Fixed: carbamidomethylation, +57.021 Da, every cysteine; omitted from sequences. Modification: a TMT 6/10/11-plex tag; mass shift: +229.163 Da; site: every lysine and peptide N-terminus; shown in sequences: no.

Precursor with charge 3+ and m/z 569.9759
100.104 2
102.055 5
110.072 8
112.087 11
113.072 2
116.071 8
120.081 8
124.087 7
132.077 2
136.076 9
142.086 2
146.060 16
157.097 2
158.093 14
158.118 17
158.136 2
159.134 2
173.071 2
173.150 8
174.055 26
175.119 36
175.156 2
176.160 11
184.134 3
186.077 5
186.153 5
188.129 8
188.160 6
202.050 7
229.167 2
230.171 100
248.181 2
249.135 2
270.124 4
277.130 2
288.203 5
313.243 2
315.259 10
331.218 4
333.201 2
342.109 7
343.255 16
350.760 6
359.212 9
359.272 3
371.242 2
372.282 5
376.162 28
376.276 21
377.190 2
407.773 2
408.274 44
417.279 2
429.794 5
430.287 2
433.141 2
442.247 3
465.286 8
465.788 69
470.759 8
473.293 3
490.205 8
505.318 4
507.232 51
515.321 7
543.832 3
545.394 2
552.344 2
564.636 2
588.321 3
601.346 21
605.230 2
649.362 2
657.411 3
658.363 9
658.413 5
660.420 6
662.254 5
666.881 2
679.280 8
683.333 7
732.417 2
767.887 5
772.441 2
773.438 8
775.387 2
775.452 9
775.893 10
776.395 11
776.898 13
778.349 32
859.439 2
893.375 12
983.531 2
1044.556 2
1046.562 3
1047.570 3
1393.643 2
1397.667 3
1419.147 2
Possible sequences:
1. IKDDVGDNW(+31.99)R (good)
Theoretical neutral mass: 1706.8993 Da | Cleavages seen: 9 of 9 | Taxon: Mus musculus
Peak assignments: 175.119 y(1) +R | 507.232 y(3) +NW(+31.99) | 679.280 y(5) +GD | 778.349 y(6) +V | 893.375 y(7) +D | 683.333 y(9)(2+) +KD | 343.255 b(1) +I | 350.760 b(2)(2+) +K | 408.274 b(3)(2+) +D | 465.788 b(4)(2+) +D | 515.321 b(5)(2+) +V | 543.832 b(6)(2+) +G | 601.346 b(7)(2+) +D | 658.363 b(8)(2+) +N | 158.093 y(1)-NH3 | 376.162 y(2)-NH3 | 490.205 y(3)-NH3 | 605.230 y(4)-NH3 | 662.254 y(5)-NH3 | 649.362 b(8)-H2O(2+) | 315.259 a(1) | 157.097 int. VG | 473.293 int. KD | 588.321 int. KDD | 112.087 immonium R-NH3 | 230.171 tag ion

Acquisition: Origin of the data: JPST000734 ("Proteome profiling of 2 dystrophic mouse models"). The sample under study is from Mus musculus. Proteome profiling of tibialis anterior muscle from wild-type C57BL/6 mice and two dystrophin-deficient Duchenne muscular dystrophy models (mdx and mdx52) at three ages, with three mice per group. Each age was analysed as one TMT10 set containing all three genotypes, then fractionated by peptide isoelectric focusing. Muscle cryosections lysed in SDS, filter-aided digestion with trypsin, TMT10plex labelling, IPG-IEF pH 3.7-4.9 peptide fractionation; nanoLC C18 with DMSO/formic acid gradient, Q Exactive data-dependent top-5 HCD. Conditions of this sample: strain: C57BL/6 background; material: tibialis anterior muscle; health: mixed: healthy and Duchenne muscular dystrophy models; time: 80 weeks of age; multiplexed genotypes: wild type, mdx, mdx52 (3 mice each); fraction: IEF fraction 43. The proteins had been digested by trypsin. The instrument in this experiment was Q Exactive; ions were fragmented by HCD.